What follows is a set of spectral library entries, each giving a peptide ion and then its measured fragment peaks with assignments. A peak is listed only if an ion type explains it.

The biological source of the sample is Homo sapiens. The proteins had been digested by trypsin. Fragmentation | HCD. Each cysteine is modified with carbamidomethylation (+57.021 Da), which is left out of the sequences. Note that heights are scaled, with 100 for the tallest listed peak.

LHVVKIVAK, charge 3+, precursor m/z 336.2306
110.072 36 imm. H
129.102 98 y1-H2O
130.086 29 y1-NH3
147.113 47 y1
185.165 12 int IV-CO
200.139 12 y2-H2O
209.140 24 int HV-CO
213.160 9 int IV
215.655 11 y4 2+
218.150 66 y2
223.155 17 a2
237.134 31 int HV
251.150 100 b2
280.188 9 b5-H2O 2+
289.194 15 b5 2+
298.536 41 y8 3+
317.218 71 y3
345.736 8 b6 2+
350.218 95 b3
378.770 18 y7 2+
430.302 40 y4
447.300 54 y8 2+
449.287 26 b4
464.297 7 int HVVK
558.397 29 y5
577.382 12 b5
657.465 28 y6
756.532 9 y7
Confidence: confident